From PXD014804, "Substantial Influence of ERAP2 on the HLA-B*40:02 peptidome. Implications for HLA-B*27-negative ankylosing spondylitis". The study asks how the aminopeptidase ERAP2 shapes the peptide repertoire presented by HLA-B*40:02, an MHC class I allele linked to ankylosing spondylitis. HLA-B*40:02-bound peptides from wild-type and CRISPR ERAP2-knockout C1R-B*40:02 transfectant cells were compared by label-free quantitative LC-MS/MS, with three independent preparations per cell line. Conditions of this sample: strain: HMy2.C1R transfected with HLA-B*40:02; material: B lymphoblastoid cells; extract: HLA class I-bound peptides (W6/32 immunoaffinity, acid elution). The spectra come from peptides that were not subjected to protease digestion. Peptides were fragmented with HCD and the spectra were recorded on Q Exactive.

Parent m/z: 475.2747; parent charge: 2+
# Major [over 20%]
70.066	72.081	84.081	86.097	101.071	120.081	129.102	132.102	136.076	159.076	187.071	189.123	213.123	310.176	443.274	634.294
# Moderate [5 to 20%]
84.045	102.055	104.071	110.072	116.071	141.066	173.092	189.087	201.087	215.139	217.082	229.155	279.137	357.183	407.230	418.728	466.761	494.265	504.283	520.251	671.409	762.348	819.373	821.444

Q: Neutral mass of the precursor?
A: That works out to 948.535 Da: (m/z − 1.00728) × 2.

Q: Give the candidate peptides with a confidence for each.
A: KDLVSKM[Oxidation]L (95%)

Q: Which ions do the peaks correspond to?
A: immonium V (72.081) | immonium K-NH3 (84.081) | immonium L/I (86.097) | y1 (132.102) | y2-CH4SO (215.139) | y2 (279.137) | y3 (407.230) | parent-CH4SO++ (443.274) | parent-NH3++ (466.761) | y4 (494.265) | b6 (671.409) | y7 (821.444)

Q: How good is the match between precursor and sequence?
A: Referenced to the computed m/z of 475.2730, the error is +3.6 ppm.

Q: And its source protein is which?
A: Ribosomal protein S6 kinase alpha-1 (RPS6KA1, Q15418), residues 649 to 656 (not unique: other genes encoding it, 1).

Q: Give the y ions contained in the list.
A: y1, y2, y3, y4 and y7.

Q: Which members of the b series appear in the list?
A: b6.